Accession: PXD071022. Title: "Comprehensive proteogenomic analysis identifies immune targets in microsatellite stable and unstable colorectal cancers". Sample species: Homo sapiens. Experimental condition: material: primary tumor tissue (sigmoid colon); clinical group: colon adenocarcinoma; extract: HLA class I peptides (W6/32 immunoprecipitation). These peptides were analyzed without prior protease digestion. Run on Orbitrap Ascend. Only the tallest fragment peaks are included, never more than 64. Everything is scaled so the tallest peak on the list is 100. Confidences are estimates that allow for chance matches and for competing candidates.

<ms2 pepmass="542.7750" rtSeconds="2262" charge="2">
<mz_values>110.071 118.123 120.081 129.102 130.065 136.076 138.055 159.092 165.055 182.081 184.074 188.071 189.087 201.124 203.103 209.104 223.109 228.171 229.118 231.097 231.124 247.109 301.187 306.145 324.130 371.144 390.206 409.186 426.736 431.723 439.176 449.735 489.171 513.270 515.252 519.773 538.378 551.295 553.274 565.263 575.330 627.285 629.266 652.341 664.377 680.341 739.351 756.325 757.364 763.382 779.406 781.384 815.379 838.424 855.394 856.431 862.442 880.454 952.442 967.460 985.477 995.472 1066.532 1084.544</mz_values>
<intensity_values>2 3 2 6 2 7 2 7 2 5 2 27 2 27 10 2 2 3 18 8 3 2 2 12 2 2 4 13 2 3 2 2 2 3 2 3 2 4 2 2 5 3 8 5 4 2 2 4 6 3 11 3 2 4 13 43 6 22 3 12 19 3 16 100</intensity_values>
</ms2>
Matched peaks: y2 +TW at 306.15, y5 +HAD at 629.27, y6 +K at 757.36, y7 +V at 856.43, y8 +E at 985.48, b2 +VE at 229.12, b6 at 664.38, b7 +D at 779.41, b7²⁺ at 390.21, b8 +T at 880.45, y6-H2O at 739.35, y7-H2O at 838.42, y8-H2O at 967.46, b5-H2O at 575.33, b8-H2O at 862.44, b8-H2O²⁺ at 431.72, a2 at 201.12, precursor at 1084.54, int(HA) at 209.10, int(VK) at 228.17, int(HAD) at 324.13, Imm-H at 110.07, Imm-W at 159.09
What it could be: {"VEVKHADTW": "almost certain"}
Modifications: none | Chemical formula: C49H73N13O15 | Calculated monoisotopic mass: 1083.5349 Da | Share of listed intensity explained: 63% | Bonds covered: 7 of 8 | Organism: Homo sapiens | Order taken from the database: H5-A6